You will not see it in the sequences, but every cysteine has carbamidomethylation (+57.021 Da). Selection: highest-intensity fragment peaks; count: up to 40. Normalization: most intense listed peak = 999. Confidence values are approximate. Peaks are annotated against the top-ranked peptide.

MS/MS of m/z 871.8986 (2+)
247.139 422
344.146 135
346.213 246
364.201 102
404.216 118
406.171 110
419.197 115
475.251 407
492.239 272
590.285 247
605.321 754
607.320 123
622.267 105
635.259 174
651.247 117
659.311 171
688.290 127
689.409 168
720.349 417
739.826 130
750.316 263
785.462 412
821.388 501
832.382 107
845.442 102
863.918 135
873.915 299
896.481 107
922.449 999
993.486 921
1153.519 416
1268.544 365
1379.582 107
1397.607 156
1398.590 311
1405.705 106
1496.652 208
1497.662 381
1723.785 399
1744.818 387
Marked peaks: 247.139 b2; 344.146 int. VED; 346.213 b3; 475.251 b4; 492.239 y4; 590.285 b5; 605.321 y5; 720.349 y6; 739.826 y13-H2O^2+; 750.316 b6; 821.388 y7; 922.449 y8; 993.486 y9; 1153.519 y10; 1268.544 y11; 1379.582 y12-H2O; 1397.607 y12; 1496.652 y13
Best match: VFVEDCATTDLESTR
Certainty: 99%
Share of listed intensity explained: 63%; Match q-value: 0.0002; From protein: Neutrophil cytosol factor 2 (NCF2, P19878); Position in protein: 509-523; Stretches of unproven order: V1-F2, E12-R15

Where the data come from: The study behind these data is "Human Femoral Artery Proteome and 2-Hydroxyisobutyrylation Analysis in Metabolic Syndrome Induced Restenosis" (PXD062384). The sample was obtained from Homo sapiens. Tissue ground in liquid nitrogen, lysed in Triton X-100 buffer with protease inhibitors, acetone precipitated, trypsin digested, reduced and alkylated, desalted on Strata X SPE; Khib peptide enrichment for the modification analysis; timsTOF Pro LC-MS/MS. Protein cleavage by trypsin. The experiment used timsTOF Pro as its mass spectrometer. The software merged each recognised isotope cluster into one peak at charge 1.